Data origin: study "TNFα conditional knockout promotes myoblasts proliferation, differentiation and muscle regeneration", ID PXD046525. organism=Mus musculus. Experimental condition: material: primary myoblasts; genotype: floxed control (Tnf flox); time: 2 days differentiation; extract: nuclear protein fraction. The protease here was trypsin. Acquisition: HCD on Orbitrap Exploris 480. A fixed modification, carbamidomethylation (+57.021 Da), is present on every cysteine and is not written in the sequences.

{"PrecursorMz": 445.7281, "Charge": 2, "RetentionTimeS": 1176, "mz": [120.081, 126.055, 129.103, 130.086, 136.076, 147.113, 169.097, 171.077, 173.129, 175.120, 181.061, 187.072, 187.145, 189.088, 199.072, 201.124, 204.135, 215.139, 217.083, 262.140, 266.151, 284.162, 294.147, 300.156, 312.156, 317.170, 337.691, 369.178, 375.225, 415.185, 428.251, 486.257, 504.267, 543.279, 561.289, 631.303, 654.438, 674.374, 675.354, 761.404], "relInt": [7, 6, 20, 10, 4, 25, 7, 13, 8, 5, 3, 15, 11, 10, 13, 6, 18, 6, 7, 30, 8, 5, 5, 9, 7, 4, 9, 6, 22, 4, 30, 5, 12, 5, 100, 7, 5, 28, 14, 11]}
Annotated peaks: 147.113 y1 | 262.140 y2 | 375.225 y3 | 504.267 y4 | 561.289 y5 | 674.374 y6 | 337.691 y6++ | 761.404 y7 | 217.083 b2 | 129.103 y1-H2O | 130.086 y1-NH3 | 486.257 y4-H2O | 543.279 y5-H2O | 199.072 b2-H2O | 312.156 b3-H2O | 369.178 b4-H2O | 189.088 a2 | 173.129 internal SL-CO | 187.072 internal GE | 201.124 internal SL | 300.156 internal LGE | 415.185 internal GELD
Candidates, best first:
1. ESLGELDK - secure
Calculated mass: 889.4393 Da | Precursor error: +2.7 ppm | Cleavages seen: 7 of 7 | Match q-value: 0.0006 | Protein: Utrophin (Utrn, E9Q6R7) | Observed mass: 889.442 Da | Residues the ladder does not order: none